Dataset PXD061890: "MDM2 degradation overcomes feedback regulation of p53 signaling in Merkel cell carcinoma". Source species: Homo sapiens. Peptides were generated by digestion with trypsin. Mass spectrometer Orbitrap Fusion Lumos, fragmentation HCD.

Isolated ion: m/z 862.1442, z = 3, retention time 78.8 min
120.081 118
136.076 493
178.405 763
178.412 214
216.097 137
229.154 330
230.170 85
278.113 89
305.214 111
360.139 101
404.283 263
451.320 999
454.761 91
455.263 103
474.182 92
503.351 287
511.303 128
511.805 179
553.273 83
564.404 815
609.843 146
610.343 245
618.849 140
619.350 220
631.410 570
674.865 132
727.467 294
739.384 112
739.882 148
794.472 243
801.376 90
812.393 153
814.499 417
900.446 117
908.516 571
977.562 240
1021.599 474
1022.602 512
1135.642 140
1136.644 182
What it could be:
1) (+304.21)-VVQYNINTEELYSYLK(+304.21), 99%
Calculated mass: 2583.4082 Da
Precursor mass error: +1.0 ppm
Share of listed intensity explained: 70%
Backbone bonds with an ion: 14 of 15
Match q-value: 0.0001
Species: Homo sapiens
Observed mass: 2583.411 Da
Annotated peaks: 451.320: y1, 564.404: y2, 908.516: b5, 631.410: b3, 1022.602: b6 13C, 136.076: Y immonium, 1021.599: b6, 814.499: y4, 727.467: y3, 503.351: b2, 404.283: b1, 610.343: y7^2, 794.472: b4, 977.562: y5, 1136.644: b7 13C, 1135.642: b7, 216.097: int(NT), 674.865: y8^2, 305.214: intact tag, 360.139: int(TEE), 474.182: int(NTEE), 278.113: int(YN)